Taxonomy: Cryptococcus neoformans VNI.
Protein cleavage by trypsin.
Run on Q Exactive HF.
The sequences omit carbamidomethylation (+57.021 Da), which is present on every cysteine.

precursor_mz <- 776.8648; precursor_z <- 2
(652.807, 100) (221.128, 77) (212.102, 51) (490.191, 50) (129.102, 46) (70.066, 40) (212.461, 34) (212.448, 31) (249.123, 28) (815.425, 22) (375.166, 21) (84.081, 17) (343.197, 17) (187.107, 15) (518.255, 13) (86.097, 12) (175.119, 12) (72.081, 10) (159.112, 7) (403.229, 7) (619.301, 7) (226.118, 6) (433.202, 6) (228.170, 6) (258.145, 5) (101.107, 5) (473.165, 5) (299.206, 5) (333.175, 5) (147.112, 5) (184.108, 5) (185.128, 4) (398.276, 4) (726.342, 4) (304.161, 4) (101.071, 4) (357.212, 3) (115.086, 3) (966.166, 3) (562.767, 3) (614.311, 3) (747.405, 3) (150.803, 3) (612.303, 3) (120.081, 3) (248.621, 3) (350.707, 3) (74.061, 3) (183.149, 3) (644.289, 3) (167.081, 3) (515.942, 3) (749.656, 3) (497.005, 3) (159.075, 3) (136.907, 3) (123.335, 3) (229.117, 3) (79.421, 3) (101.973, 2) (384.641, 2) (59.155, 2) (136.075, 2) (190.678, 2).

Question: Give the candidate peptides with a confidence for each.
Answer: TFPNYDPVTGQGEK (0.99)

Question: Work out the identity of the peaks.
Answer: 147.112 y1; 333.175 y3; 518.255 y5; 619.301 y6; 815.425 y8; 652.807 y12 2+; 726.342 y13 2+; 249.123 b2; 129.102 y1-H2O; 258.145 y2-H2O; 644.289 y12-NH3 2+; 74.061 a1; 221.128 a2; 159.075 internal-TG; 184.108 internal-PN-CO; 212.102 internal-PN; 375.166 internal-PNY; 490.191 internal-PNYD; 70.066 imm(P); 72.081 imm(V); 84.081 imm(K-NH3); 101.071 imm(Q); 101.107 imm(K); 120.081 imm(F); 136.075 imm(Y)

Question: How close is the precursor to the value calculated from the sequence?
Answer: The computed m/z is 776.8675; the error is therefore -3.5 ppm.

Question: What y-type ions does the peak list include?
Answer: y1, y3, y5, y6, y8, y12 and y13.